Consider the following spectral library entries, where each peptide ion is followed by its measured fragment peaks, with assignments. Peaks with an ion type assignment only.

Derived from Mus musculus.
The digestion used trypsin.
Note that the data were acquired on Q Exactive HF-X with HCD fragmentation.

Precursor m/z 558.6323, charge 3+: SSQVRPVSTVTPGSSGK
> 129.102:99 "y1-H2O"
> 147.076:160 "a2"
> 173.129:79 "internal TV-CO"
> 175.072:124 "b2"
> 201.123:91 "internal TV"
> 266.640:268 "y6++"
> 291.165:101 "y3"
> 303.130:44 "b3"
> 317.164:56 "y7++"
> 329.147:25 "internal PGSS"
> 378.199:64 "y4"
> 435.221:172 "y5"
> 514.261:81 "y6-H2O"
> 532.273:999 "y6"
> 633.319:412 "y7"
> 686.382:53 "y14++"
> 686.884:60 "y14++ M+1"
> 732.393:93 "y8"
> 750.413:121 "y15++"
> 754.418:83 "b7"
> 823.442:49 "b8-H2O"
> 841.451:88 "b8"
> 914.501:47 "a9"
> 924.490:169 "b9-H2O"
> 942.503:219 "b9"
> 1013.574:36 "a10"
> 1041.561:65 "b10"
> 1142.615:25 "b11"
> 1143.613:30 "b11 M+1"
Probability: 0.99